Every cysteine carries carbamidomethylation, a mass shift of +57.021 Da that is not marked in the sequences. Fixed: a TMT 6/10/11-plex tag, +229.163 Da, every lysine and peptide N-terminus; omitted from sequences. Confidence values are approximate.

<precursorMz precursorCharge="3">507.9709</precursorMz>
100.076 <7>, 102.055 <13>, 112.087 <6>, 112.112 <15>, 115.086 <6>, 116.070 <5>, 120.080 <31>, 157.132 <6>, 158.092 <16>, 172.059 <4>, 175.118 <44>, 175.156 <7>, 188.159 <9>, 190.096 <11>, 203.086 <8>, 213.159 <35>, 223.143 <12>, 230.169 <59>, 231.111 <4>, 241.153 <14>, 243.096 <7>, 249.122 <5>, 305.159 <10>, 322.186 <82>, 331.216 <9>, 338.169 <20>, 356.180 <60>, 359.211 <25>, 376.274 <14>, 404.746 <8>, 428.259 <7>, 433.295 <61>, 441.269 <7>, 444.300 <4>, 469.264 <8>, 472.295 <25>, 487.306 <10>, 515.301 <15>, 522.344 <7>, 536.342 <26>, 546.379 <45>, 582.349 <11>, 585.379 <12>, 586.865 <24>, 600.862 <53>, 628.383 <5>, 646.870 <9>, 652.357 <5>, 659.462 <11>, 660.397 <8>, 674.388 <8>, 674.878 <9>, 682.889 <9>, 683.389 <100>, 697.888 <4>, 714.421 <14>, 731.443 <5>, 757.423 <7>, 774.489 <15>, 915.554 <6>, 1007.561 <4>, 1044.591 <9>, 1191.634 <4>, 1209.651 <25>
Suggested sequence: ELLEKEFR, 0.99
Elemental formula: C64[13C]8H118N14[15N]2O19
Calculated monoisotopic mass: 1520.8968 Da
Mass error: -3.9 ppm
Explained intensity: 41%
Cleavages seen: 7 of 7
Species: Mus musculus
Precursor neutral mass: 1520.891 Da
Order taken from the database: none
Peak annotations: immonium E at 102.06; immonium R-17 at 112.09; immonium F at 120.08; y1-17 at 158.09; y1 at 175.12; whole tag at 230.17; y2-17 at 305.16; y2 at 322.19; a1 at 331.22; b1 at 359.21; y4(2+) at 404.75; a2 at 444.30; y5(2+) at 469.26; b2 at 472.30; b5(2+) at 536.34; y7(2+) at 582.35; b3 at 585.38; b6(2+) at 600.86; b4 at 714.42

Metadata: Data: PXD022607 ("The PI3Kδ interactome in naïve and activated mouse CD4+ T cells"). The material is from Mus musculus. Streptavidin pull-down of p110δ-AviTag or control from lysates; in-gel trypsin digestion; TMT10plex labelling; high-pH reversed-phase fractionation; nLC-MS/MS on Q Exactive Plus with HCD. The sample: material: CD4+ T cell blasts; extract: streptavidin affinity purification; mixed: p110δ-AviTag vs control pull-down, unstimulated vs TCR-stimulated. Proteins were subjected to digestion with trypsin. Run on Q Exactive Plus, fragmented with HCD.